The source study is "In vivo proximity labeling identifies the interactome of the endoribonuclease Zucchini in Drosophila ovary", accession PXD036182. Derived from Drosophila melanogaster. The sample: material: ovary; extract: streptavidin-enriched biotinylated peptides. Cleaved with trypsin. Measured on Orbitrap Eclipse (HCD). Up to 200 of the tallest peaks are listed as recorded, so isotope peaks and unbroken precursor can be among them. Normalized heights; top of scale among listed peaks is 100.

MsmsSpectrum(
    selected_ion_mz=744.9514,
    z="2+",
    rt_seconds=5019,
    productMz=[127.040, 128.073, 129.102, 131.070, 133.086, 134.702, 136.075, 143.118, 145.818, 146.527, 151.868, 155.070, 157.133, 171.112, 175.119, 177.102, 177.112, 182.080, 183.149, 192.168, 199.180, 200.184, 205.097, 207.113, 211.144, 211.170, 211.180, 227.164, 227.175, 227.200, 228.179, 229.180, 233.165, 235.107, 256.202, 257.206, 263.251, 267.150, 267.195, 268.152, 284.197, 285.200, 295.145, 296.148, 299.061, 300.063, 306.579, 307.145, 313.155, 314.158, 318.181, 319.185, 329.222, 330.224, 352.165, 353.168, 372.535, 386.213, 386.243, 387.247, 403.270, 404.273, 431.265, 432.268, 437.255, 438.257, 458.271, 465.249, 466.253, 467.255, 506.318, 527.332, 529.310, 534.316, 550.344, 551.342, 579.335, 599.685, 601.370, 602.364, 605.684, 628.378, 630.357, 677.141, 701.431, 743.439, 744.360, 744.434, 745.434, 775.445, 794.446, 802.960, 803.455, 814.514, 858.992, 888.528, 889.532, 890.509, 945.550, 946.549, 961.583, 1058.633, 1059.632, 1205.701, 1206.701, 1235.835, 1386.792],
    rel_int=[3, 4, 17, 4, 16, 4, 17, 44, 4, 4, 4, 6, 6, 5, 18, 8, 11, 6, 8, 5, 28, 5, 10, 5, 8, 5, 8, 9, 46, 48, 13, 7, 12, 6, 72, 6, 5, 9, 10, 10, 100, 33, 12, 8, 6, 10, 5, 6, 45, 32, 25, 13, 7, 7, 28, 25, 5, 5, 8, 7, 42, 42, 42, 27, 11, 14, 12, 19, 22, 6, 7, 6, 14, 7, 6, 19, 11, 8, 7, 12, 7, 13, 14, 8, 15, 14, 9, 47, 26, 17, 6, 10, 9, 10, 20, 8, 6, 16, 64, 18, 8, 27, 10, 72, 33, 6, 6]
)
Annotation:
* 143.118 = a1+
* 171.112 = b1+
* 175.119 = y1+
* 256.202 = a2+
* 257.206 = a2+ 13C
* 284.197 = b2+
* 285.200 = b2+ 13C
* 318.181 = internal FIG
* 403.270 = a3+
* 431.265 = b3+
* 458.271 = y4+
* 529.310 = y5+
* 601.370 = b5+
* 628.378 = y6+
* 775.445 = y7+
* 888.528 = y8+
* 889.532 = y8+ 13C
* 945.550 = y9+
* 946.549 = y9+ 13C
* 1058.633 = y10+
* 1059.632 = y10+ 13C
* 1205.701 = y11+
* 1206.701 = y11+ 13C
Match: [Carbamidomethyl]-LIFIGLFVAPSVR, 0.85; else anything else, 0.15
Error: +1.2 ppm
Explained intensity: 40%
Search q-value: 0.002
Source protein: Phosphatidylserine synthase (Pss, Q9VPD3)
Neutral mass: 1487.888 Da
Order taken from the database: P10-V12